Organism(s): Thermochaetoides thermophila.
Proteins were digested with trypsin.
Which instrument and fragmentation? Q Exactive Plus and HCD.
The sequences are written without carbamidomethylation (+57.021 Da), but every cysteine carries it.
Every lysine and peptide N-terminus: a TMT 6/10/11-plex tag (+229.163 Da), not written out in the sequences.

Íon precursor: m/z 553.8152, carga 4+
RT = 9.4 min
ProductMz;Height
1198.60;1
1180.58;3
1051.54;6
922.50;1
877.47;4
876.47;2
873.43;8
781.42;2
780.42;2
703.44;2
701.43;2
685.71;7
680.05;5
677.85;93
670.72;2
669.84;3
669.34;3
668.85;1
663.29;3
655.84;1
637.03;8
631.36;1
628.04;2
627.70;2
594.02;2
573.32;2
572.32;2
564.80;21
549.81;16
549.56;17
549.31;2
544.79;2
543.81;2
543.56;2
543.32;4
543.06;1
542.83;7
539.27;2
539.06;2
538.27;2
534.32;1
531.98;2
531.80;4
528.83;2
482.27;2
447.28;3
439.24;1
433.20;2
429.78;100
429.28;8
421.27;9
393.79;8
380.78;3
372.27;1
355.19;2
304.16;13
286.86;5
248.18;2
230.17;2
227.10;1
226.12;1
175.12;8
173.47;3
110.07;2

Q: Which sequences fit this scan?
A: RKDPEVRPLTEEER (confidence 99%)

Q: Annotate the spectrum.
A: 175.12 -> y1 | 304.16 -> y2 | 433.20 -> y3 | 663.29 -> y5 | 873.43 -> y7 | 564.80 -> y9++ | 677.85 -> y11++ | 372.27 -> b2++ | 429.78 -> b3++ | 286.86 -> b3+++ | 542.83 -> b5++ | 447.28 -> b7+++ | 594.02 -> b11+++ | 637.03 -> b12+++ | 680.05 -> b13+++ | 668.85 -> y11-H2O++ | 669.34 -> y11-NH3++ | 421.27 -> b3-NH3++ | 534.32 -> b5-NH3++ | 549.31 -> precursor-H2O++++ | 549.56 -> precursor-NH3++++ | 227.10 -> int(PE) | 482.27 -> int(PEVR) | 230.17 -> intact tag | 549.81 -> precursor-NH3++++ isotope | 669.84 -> y11-NH3++ isotope
Looks chimeric with: NVEHAPQIPEHR, 3+, precursor 552.63. Ions: 538.27 -> y4 | 572.32 -> b3 | 780.42 -> b5 | 876.47 -> y7 | 877.47 -> b6